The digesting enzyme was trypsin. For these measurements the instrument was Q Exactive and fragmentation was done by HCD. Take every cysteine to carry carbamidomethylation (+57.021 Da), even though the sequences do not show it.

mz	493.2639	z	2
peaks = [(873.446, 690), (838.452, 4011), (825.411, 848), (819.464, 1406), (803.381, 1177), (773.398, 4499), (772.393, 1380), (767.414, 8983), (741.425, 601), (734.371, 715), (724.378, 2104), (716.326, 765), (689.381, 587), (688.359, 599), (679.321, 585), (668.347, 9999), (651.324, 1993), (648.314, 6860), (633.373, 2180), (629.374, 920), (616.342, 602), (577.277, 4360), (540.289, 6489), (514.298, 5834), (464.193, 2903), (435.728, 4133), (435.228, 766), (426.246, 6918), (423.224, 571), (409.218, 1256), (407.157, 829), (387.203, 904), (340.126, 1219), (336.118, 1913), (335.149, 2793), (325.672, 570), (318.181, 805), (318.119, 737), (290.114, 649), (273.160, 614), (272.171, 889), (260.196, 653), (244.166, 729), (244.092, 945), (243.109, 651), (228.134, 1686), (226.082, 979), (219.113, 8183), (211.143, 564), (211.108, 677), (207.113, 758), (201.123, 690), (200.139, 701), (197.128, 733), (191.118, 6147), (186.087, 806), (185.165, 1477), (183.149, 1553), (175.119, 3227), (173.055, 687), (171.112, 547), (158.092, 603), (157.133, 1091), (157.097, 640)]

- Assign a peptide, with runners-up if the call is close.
  1) FAVQNPGPR [0.99]

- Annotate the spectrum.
  - y1-NH3, 158.092
- internal-AV, 171.112
- y1, 175.119
- a2, 191.118
- internal-VQ-CO, 200.139
- b2, 219.113
- internal-VQ, 228.134
- internal-QN, 243.109
- y2, 272.171
- b3, 318.181
- y4-NH3, 409.218
- y4, 426.246
- y5, 540.289
- y6-NH3, 651.324
- y6, 668.347
- y7, 767.414
- y8, 838.452

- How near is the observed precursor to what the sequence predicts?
  Computed m/z 493.2643, giving -0.9 ppm error.